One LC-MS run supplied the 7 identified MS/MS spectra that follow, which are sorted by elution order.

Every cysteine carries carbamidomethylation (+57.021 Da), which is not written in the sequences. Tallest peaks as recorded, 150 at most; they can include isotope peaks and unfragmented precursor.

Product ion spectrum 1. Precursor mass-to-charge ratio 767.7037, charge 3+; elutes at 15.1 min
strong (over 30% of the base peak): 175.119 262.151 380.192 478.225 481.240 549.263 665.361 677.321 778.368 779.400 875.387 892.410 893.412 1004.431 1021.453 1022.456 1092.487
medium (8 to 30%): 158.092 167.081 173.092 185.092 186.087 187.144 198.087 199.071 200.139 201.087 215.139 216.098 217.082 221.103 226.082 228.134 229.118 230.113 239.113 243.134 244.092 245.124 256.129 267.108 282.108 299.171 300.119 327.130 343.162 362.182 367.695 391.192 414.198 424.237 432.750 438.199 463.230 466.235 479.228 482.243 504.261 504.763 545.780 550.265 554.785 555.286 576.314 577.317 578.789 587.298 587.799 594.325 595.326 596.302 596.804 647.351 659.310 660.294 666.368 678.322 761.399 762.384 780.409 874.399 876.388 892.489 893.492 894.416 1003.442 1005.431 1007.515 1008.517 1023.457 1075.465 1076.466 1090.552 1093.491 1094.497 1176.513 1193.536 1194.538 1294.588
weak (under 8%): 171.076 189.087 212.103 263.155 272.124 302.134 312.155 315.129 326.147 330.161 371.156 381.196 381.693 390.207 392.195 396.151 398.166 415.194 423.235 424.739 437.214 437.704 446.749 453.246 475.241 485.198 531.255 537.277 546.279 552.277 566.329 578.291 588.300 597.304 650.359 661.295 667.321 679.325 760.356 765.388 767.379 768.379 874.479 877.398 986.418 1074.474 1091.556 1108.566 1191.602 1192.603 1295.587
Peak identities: y1 175.119 | y2 262.151 | y3 391.192 | y5 549.263 | y12 1294.588 | b2 243.134 | b3 380.192 | b4 481.240 | b5 594.325 | b6 665.361 | b7 779.400 | b7²⁺ 390.207 | b8 892.489 | b8²⁺ 446.749 | b9 1007.515 | b9²⁺ 504.261 | y1-NH3 158.092 | y2-NH3 245.124 | y5-H2O 531.255 | b3-H2O 362.182 | b4-H2O 463.230 | b5-H2O 576.314 | b6-H2O 647.351 | b7-H2O 761.399 | b7-NH3 762.384 | b7-NH3²⁺ 381.693 | b8-H2O 874.479 | b10-H2O²⁺ 552.277 | a2 215.139 | a4 453.246 | a5 566.329 | int IAN 299.171 | int NLD 343.162 | int ANLD 414.198 | int HTIA 423.235 | y2 M+1 263.155 | b3 M+1 381.196 | y3 M+1 392.195 | b4 M+1 482.243 | b9²⁺ M+1 504.763 | y5 M+1 550.265 | b5-H2O M+1 577.317 | b5 M+1 595.326 | b6 M+1 666.368 | b7 M+1 780.409 | b8 M+1 893.492 | b9 M+1 1008.517 | y12 M+1 1295.587
Proposed peptides: {"LEHTIANLDNISENTSSAESR": "98%"}
Backbone bonds with an ion: 12 of 20; Protein: Flagellin (hag_3, A0A6N3DSE5)

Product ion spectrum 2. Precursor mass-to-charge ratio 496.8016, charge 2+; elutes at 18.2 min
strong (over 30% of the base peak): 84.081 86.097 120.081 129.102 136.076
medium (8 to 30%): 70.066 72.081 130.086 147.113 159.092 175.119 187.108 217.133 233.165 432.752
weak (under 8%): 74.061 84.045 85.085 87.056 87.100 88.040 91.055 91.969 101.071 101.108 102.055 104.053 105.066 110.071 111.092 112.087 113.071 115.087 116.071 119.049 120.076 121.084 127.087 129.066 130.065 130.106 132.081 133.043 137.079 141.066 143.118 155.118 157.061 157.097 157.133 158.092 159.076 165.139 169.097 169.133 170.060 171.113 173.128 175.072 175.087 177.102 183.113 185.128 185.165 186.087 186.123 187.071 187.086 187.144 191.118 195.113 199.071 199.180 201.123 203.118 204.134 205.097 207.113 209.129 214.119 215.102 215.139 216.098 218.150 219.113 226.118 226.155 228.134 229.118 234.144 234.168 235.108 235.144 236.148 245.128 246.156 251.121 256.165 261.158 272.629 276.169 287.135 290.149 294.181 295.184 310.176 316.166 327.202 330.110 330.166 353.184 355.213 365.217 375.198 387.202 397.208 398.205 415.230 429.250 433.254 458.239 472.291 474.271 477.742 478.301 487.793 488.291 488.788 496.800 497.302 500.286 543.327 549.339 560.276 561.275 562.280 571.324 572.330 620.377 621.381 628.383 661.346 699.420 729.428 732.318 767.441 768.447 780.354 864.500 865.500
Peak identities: y1 147.113 | y2 294.181 | y3 365.217 | y4 478.301 | y5 549.339 | y6 620.377 | y7 767.441 | y8 864.500 | y8²⁺ 432.752 | b2 226.155 | b6 628.383 | b7 699.420 | y1-H2O 129.102 | y1-NH3 130.086 | y2-H2O 276.169 | b2-NH3 209.129 | b3-H2O 355.213 | b4-NH3²⁺ 214.119 | b8-NH3²⁺ 415.230 | a1 101.108 | p-H2O²⁺ 487.793 | p-NH3²⁺ 488.291 | p²⁺ 496.800 | int AAL 256.165 | int FAA 290.149 | int PFA 316.166 | int AALA 327.202 | int PFAA 387.202 | int PFAAL 500.286 | int PFAALA 571.324 | immonium P 70.066 | immonium K-NH3 84.081 | immonium L/I 86.097 | immonium F 120.081 | immonium K-NH3 M+1 85.085 | immonium L/I M+1 87.100 | immonium F M+1 121.084 | y1-H2O M+1 130.106 | y2 M+1 295.184 | y8²⁺ M+1 433.254 | p-NH3²⁺ M+1 488.788 | p²⁺ M+1 497.302 | int PFAALA M+1 572.330 | y6 M+1 621.381 | y7 M+1 768.447 | y8 M+1 865.500
Proposed peptides: {"KPFAALAFK": "99%"}
Backbone bonds with an ion: 8 of 8

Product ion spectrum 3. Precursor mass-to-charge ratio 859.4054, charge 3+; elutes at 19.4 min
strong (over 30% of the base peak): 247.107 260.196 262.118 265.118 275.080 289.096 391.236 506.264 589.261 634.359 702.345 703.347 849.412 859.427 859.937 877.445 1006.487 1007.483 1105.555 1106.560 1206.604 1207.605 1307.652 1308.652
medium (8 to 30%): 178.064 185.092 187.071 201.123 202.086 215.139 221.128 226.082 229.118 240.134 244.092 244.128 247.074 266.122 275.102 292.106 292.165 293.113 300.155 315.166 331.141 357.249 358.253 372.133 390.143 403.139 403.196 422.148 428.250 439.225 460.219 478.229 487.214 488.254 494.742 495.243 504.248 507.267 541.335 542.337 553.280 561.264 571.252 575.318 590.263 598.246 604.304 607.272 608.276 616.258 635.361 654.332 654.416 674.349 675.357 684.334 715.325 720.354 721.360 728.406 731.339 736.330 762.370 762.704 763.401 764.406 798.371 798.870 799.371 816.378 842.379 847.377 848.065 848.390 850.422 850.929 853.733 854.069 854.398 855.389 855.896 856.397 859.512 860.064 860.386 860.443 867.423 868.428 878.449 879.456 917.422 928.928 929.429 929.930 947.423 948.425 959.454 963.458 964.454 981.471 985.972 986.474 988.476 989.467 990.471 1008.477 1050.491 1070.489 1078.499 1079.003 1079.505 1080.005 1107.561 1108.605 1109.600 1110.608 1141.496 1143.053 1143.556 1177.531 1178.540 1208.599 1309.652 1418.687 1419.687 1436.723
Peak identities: y2 260.196 | y3 391.236 | y4 506.264 | y5 634.359 | y6 763.401 | y7 877.445 | y7²⁺ 439.225 | y8 1006.487 | y9 1105.555 | y9²⁺ 553.280 | y10 1206.604 | y11 1307.652 | y11²⁺ 654.332 | y13²⁺ 798.371 | y14²⁺ 855.389 | y15²⁺ 928.928 | y18²⁺ 1078.499 | b4 478.229 | b5 607.272 | b6 720.354 | b7 867.423 | b8 981.471 | b9 1141.496 | b9²⁺ 571.252 | b12²⁺ 736.330 | y4-H2O 488.254 | y8-H2O 988.476 | y8-NH3 989.467 | y8-H2O²⁺ 494.742 | y12-NH3 1418.687 | b2-H2O 275.102 | b3-H2O 403.196 | b4-H2O 460.219 | b5-H2O 589.261 | b6-H2O 702.345 | b7-H2O 849.412 | b8-H2O 963.458 | a2 265.118 | p-NH3³⁺ 853.733 | int GE 187.071 | int TV 201.123 | int EN-H2O 226.082 | int VE 229.118 | int EN 244.092 | int KD 244.128 | int DM 247.074 | int FN 262.118 | int NC 275.080 | int CQ 289.096 | int YK 292.165 | int GEI 300.155 | int KGE 315.166 | int CQT-H2O 372.133 | int CQT 390.143 | int NCQ 403.139 | int FNC 422.148 | int KGEI 428.250 | int NEKD 487.214 | int EIFN 504.248 | a2 M+1 266.122 | y4 M+1 507.267 | b5-H2O M+1 590.263 | b5 M+1 608.276 | y5 M+1 635.361 | b6-H2O M+1 703.347 | b6 M+1 721.360 | y6 M+1 764.406 | y13²⁺ M+1 798.870 | y13²⁺ M+2 799.371 | b7-H2O M+1 850.422 | p-NH3³⁺ M+1 854.069 | p-NH3³⁺ M+2 854.398 | y14²⁺ M+1 855.896 | y14²⁺ M+2 856.397 | b7 M+1 868.428 | y7 M+1 878.449 | y7 M+2 879.456 | y15²⁺ M+1 929.429 | y15²⁺ M+2 929.930 | b8-H2O M+1 964.454 | y8-NH3 M+1 990.471 | y8 M+1 1007.483 | y8 M+2 1008.477 | y18²⁺ M+1 1079.003 | y18²⁺ M+2 1079.505 | y18²⁺ M+3 1080.005 | y9 M+1 1106.560 | y9 M+2 1107.561 | y10 M+1 1207.605 | y10 M+2 1208.599 | y11 M+1 1308.652 | y11 M+2 1309.652 | y12-NH3 M+1 1419.687
Proposed peptides: {"EYKGEIFNCQTTVENEKDMLK": "99%"}
Backbone bonds with an ion: 17 of 20

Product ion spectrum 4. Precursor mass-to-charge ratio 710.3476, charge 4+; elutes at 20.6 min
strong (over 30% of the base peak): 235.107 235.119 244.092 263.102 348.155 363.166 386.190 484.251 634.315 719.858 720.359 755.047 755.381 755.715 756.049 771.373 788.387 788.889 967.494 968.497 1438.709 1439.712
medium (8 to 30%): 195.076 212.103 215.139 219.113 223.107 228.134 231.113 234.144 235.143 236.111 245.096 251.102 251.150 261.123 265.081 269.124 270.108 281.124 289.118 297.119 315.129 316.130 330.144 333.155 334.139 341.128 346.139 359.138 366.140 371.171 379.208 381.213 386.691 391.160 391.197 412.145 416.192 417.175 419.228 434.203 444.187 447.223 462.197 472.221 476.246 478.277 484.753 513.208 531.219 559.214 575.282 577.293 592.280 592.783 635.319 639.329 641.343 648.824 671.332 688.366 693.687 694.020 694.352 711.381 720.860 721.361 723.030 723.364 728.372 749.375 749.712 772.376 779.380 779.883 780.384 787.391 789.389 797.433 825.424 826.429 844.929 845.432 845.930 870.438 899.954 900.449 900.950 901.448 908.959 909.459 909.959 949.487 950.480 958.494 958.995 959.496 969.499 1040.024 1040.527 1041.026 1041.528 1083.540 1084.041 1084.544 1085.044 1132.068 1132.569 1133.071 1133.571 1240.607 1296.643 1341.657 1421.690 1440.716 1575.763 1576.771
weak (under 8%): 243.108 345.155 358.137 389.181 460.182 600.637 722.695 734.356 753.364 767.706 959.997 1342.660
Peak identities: y2 234.144 | y4 476.246 | y5 577.293 | y6 634.315 | y7 771.373 | y7²⁺ 386.190 | y8 870.438 | y9 967.494 | y9²⁺ 484.251 | y11 1240.607 | y12 1341.657 | y12²⁺ 671.332 | y13 1438.709 | y13²⁺ 719.858 | y14 1575.763 | y14²⁺ 788.387 | y15²⁺ 844.929 | y16²⁺ 908.959 | y17²⁺ 958.494 | y17³⁺ 639.329 | y18²⁺ 1040.024 | y18³⁺ 693.687 | y19²⁺ 1083.540 | y19³⁺ 722.695 | y20²⁺ 1132.068 | y20³⁺ 755.047 | b3 244.092 | b4 391.160 | b5 462.197 | y7-H2O 753.364 | y9-H2O 949.487 | y13-NH3 1421.690 | y14-H2O²⁺ 779.380 | y16-H2O²⁺ 899.954 | y16-NH3²⁺ 900.449 | b5-H2O 444.187 | b6-NH3 559.214 | a4 363.166 | a5 434.203 | int NP 212.103 | int FA 219.113 | int SY-CO 223.107 | int VQ 228.134 | int DF-CO 235.107 | int HP 235.119 | int NQ 243.108 | int SY 251.102 | int IH 251.150 | int DF 263.102 | int PSY-H2O 330.144 | int FAN 333.155 | int ADF 334.139 | int PTC-H2O 341.128 | int PSY 348.155 | int PTC 359.138 | int QIH 379.208 | int YVQ 391.197 | int PSYV 447.223 | int PTCI 472.221 | int VQIH 478.277 | int PSYVQ 575.282 | int PSYVQI 688.366 | int DF-CO M+1 236.111 | b3 M+1 245.096 | y7²⁺ M+1 386.691 | y9²⁺ M+1 484.753 | y6 M+1 635.319 | y18³⁺ M+1 694.020 | y18³⁺ M+2 694.352 | y13²⁺ M+1 720.359 | y13²⁺ M+2 720.860 | y13²⁺ M+3 721.361 | y19³⁺ M+1 723.030 | y19³⁺ M+2 723.364 | y20³⁺ M+1 755.381 | y20³⁺ M+2 755.715 | y20³⁺ M+3 756.049 | y7 M+1 772.376 | y14-H2O²⁺ M+1 779.883 | y14-H2O²⁺ M+2 780.384 | y14²⁺ M+1 788.889 | y14²⁺ M+2 789.389 | y15²⁺ M+1 845.432 | y15²⁺ M+2 845.930 | y16-NH3²⁺ M+1 900.950 | y16-NH3²⁺ M+2 901.448 | y16²⁺ M+1 909.459 | y16²⁺ M+2 909.959 | y17²⁺ M+1 958.995 | y17²⁺ M+2 959.496 | y17²⁺ M+3 959.997 | y9 M+1 968.497 | y9 M+2 969.499 | y18²⁺ M+1 1040.527 | y18²⁺ M+2 1041.026 | y18²⁺ M+3 1041.528 | y19²⁺ M+1 1084.041 | y19²⁺ M+2 1084.544 | y19²⁺ M+3 1085.044 | y20²⁺ M+1 1132.569 | y20²⁺ M+2 1133.071 | y20²⁺ M+3 1133.571 | y12 M+1 1342.660 | y13 M+1 1439.712 | y13 M+2 1440.716 | y14 M+1 1576.771
Proposed peptides: {"GADFANPSYVQIHPTCIPVHGTNQSK": "99%"}
Backbone bonds with an ion: 20 of 25

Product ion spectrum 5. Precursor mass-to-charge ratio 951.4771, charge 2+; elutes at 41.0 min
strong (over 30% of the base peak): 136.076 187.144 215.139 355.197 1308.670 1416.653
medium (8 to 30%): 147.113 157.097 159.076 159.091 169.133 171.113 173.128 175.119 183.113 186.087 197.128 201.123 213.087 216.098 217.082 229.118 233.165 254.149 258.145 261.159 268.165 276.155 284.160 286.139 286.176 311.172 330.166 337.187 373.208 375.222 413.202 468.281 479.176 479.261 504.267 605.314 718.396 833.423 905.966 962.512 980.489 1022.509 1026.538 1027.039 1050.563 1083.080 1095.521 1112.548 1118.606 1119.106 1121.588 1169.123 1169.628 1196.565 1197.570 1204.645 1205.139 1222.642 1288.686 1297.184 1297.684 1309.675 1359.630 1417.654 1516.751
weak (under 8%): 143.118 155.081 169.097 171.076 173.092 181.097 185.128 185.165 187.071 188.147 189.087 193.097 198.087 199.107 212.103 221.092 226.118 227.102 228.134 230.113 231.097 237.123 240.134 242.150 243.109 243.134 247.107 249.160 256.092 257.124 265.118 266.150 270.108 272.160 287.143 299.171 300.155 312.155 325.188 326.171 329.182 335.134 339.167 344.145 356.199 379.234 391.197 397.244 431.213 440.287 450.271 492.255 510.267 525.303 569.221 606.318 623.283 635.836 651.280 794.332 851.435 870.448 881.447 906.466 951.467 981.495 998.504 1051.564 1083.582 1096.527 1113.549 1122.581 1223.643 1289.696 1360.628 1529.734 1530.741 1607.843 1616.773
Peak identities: y1 147.113 | y2 276.155 | y3 375.222 | y4 504.267 | y5 605.314 | y6 718.396 | y7 833.423 | y8 980.489 | y9 1095.521 | y10 1196.565 | y11 1359.630 | y12 1416.653 | y13 1529.734 | y14 1616.773 | b2 215.139 | b3 286.176 | b4 373.208 | y2-H2O 258.145 | b2-H2O 197.128 | b3-H2O 268.165 | b4-H2O 355.197 | b5-H2O 468.281 | b6-H2O 525.303 | a2 187.144 | p²⁺ 951.467 | int LG-CO 143.118 | int AS 159.076 | int LG 171.113 | int SL-CO 173.128 | int SL-H2O 183.113 | int IA 185.128 | int TD-CO 189.087 | int GY-CO 193.097 | int SL 201.123 | int TE-H2O 213.087 | int TD 217.082 | int GY 221.092 | int DI 229.118 | int TE 231.097 | int YT-CO 237.123 | int YT-H2O 247.107 | int IAS-H2O 254.149 | int YT 265.118 | int IAS 272.160 | int DIT-H2O 312.155 | int ASLG 329.182 | int DIT 330.166 | int TDFD 479.176 | immonium Y 136.076 | a2 M+1 188.147 | b4-H2O M+1 356.199 | y5 M+1 606.318 | y8 M+1 981.495 | y9 M+1 1096.527 | y10 M+1 1197.570 | y11 M+1 1360.628 | y12 M+1 1417.654 | y13 M+1 1530.741
Proposed peptides: {"TIASLGYTDFDITEVEK": "99%"}
Backbone bonds with an ion: 15 of 16

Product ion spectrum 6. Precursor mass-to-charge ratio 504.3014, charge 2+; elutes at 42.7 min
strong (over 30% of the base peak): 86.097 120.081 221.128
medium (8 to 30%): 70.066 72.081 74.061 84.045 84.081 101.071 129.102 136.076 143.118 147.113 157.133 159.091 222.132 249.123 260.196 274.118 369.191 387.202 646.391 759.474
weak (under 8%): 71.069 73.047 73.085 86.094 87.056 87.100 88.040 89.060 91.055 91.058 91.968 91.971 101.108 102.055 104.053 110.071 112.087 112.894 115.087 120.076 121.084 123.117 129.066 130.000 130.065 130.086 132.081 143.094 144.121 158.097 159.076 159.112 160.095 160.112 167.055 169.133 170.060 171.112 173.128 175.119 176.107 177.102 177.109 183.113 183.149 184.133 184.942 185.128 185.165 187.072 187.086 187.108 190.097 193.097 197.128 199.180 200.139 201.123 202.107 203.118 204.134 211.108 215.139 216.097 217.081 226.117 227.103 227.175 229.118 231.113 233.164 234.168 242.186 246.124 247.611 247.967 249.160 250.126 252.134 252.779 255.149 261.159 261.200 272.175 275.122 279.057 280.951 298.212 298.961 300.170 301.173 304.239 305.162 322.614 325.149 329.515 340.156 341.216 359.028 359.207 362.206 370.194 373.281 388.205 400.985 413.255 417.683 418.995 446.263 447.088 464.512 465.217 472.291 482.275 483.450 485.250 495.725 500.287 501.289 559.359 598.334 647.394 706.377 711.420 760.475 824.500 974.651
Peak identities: y1 147.113 | y2 260.196 | y3 373.281 | y4 559.359 | y5 646.391 | y6 759.474 | b2 249.123 | b3 362.206 | y1-H2O 129.102 | y1-NH3 130.086 | y2-H2O 242.186 | b2-H2O 231.113 | a1 74.061 | a2 221.128 | int IS-CO 173.128 | int IS-H2O 183.113 | int IL-CO 199.180 | int IS 201.123 | int IL 227.175 | int FI-CO 233.164 | int SW-CO 246.124 | int FI 261.159 | int WI-CO 272.175 | int SW 274.118 | int WI 300.170 | int ISW-H2O 369.191 | int ISW 387.202 | int WIL 413.255 | int ISWI 500.287 | immonium K-NH3 84.081 | immonium L/I 86.097 | immonium K 101.108 | immonium F 120.081 | immonium W 159.091 | immonium L/I M+1 87.100 | immonium F M+1 121.084 | immonium W M+1 160.095 | a2 M+1 222.132 | int FI-CO M+1 234.168 | b2 M+1 250.126 | y2 M+1 261.200 | int SW M+1 275.122 | int WI M+1 301.173 | int ISW-H2O M+1 370.194 | int ISW M+1 388.205 | int ISWI M+1 501.289 | y5 M+1 647.394 | y6 M+1 760.475
Proposed peptides: {"TFISWILK": "99%"}
Backbone bonds with an ion: 6 of 7

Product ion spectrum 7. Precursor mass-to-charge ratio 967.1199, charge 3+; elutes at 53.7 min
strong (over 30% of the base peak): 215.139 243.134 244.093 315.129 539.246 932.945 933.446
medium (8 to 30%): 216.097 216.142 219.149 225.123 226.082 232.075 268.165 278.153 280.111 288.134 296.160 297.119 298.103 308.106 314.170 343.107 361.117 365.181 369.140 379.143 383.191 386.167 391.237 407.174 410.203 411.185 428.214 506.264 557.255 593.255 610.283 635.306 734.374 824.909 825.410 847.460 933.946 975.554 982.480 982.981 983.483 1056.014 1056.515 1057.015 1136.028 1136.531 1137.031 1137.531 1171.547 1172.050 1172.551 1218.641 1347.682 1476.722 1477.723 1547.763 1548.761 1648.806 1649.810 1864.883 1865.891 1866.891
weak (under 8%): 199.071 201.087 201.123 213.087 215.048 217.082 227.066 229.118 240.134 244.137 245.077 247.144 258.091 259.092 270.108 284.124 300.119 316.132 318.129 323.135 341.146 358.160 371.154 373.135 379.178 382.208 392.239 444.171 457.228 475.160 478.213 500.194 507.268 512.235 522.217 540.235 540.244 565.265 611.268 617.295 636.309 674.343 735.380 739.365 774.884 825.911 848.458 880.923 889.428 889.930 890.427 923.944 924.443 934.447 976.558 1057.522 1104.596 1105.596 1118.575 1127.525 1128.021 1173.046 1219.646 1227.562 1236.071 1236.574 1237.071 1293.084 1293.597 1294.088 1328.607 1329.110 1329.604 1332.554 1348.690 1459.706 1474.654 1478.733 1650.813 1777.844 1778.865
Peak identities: y5 635.306 | y6 734.374 | y7 847.460 | y8 975.554 | y9 1104.596 | y10 1218.641 | y11 1347.682 | y11²⁺ 674.343 | y12 1476.722 | y13 1547.763 | y14 1648.806 | y14²⁺ 824.909 | y15 1777.844 | y15²⁺ 889.428 | y16 1864.883 | y16²⁺ 932.945 | y17²⁺ 982.480 | y18²⁺ 1056.014 | y19²⁺ 1136.028 | y20²⁺ 1171.547 | y21²⁺ 1236.071 | y22²⁺ 1293.084 | y23²⁺ 1328.607 | b2 243.134 | b3 314.170 | b4 428.214 | b5 557.255 | y12-NH3 1459.706 | y15-NH3²⁺ 880.923 | y16-H2O²⁺ 923.944 | y19-NH3²⁺ 1127.525 | y21-NH3²⁺ 1227.562 | b2-H2O 225.123 | b3-H2O 296.160 | b4-H2O 410.203 | b4-NH3 411.185 | b5-H2O 539.246 | b5-NH3 540.235 | b6-H2O 610.283 | b6-NH3 611.268 | a2 215.139 | int SE-H2O 199.071 | int EA 201.087 | int NE-CO 216.097 | int SE 217.082 | int FV-CO 219.149 | int NE-H2O 226.082 | int AC 232.075 | int NE 244.093 | int FV 247.144 | int EE 259.092 | int CF-CO 280.111 | int ANE-H2O 297.119 | int SET-H2O 300.119 | int CF 308.106 | int ANE 315.129 | int SET 318.129 | int EAC-H2O 343.107 | int EAC 361.117 | int EEN 373.135 | int ACF 379.143 | int ANEA 386.167 | int CFV 407.174 | int AEEN 444.171 | int NEAC 475.160 | a2 M+1 216.142 | b2 M+1 244.137 | int ANE M+1 316.132 | y5 M+1 636.309 | y6 M+1 735.380 | y14²⁺ M+1 825.410 | y14²⁺ M+2 825.911 | y7 M+1 848.458 | y15²⁺ M+1 889.930 | y15²⁺ M+2 890.427 | y16-H2O²⁺ M+1 924.443 | y16²⁺ M+1 933.446 | y16²⁺ M+2 933.946 | y16²⁺ M+3 934.447 | y8 M+1 976.558 | y17²⁺ M+1 982.981 | y17²⁺ M+2 983.483 | y18²⁺ M+1 1056.515 | y18²⁺ M+2 1057.015 | y18²⁺ M+3 1057.522 | y9 M+1 1105.596 | y19-NH3²⁺ M+1 1128.021 | y19²⁺ M+1 1136.531 | y19²⁺ M+2 1137.031 | y19²⁺ M+3 1137.531 | y20²⁺ M+1 1172.050 | y20²⁺ M+2 1172.551 | y20²⁺ M+3 1173.046 | y10 M+1 1219.646 | y21²⁺ M+1 1236.574 | y21²⁺ M+2 1237.071 | y22²⁺ M+1 1293.597 | y22²⁺ M+2 1294.088 | y23²⁺ M+1 1329.110 | y23²⁺ M+2 1329.604 | y11 M+1 1348.690 | y12 M+1 1477.723 | y12 M+2 1478.733 | y13 M+1 1548.761 | y14 M+1 1649.810 | y14 M+2 1650.813 | y16 M+1 1865.891 | y16 M+2 1866.891
Proposed peptides: {"ELANEACFVSETAEENEKLVNNLM[Oxidation]K with an M+1 precursor": "90%"}
Backbone bonds with an ion: 19 of 24

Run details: The peptides result from digestion with trypsin. Which instrument and fragmentation? Q Exactive and HCD.